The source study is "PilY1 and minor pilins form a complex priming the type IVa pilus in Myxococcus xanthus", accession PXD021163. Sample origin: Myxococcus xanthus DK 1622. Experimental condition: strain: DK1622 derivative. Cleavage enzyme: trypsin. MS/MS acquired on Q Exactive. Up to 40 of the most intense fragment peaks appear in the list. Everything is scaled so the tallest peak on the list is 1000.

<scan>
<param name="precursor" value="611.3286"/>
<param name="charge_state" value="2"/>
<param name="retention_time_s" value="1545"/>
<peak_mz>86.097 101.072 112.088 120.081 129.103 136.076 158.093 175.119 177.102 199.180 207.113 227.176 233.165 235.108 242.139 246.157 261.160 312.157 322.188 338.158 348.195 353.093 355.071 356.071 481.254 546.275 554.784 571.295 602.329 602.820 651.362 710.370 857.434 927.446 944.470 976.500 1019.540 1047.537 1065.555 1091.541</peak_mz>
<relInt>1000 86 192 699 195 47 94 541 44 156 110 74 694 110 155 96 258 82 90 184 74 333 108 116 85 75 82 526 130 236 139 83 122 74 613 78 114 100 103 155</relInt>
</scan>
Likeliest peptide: LFSFRPNNAR (prob. 0.99)
Modified residues: none; Calculated mass: 1220.6414 Da; Matched intensity: 78%; Bonds covered: 6 of 9; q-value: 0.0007; Protein: Succinate dehydrogenase cytochrome b558 subunit (sdhC, Q1DDE1); Protein positions: 85-94; Stretches of unproven order: F4-R5, P6-N8
Fragment matches:
- L/I immonium, 86.10
- F immonium, 120.08
- a2+, 233.17
- y8-NH3+, 944.47
- y1+, 175.12
- y5+, 571.30
- b2+, 261.16
- p-NH3++, 602.82
- R-NH3 immonium, 112.09
- y9-NH3+, 1091.54
- b5+, 651.36
- p-H2O++, 602.33
- y7-NH3+, 857.43
- a9+, 1019.54
- int FS-CO, 207.11
- int FS, 235.11
- b9+, 1047.54
- y2+, 246.16
- y1-NH3+, 158.09
- y8++, 481.25
- y6-NH3+, 710.37
- y9++, 554.78
- b8+, 976.50
- y9-NH3++, 546.28
- b3+, 348.20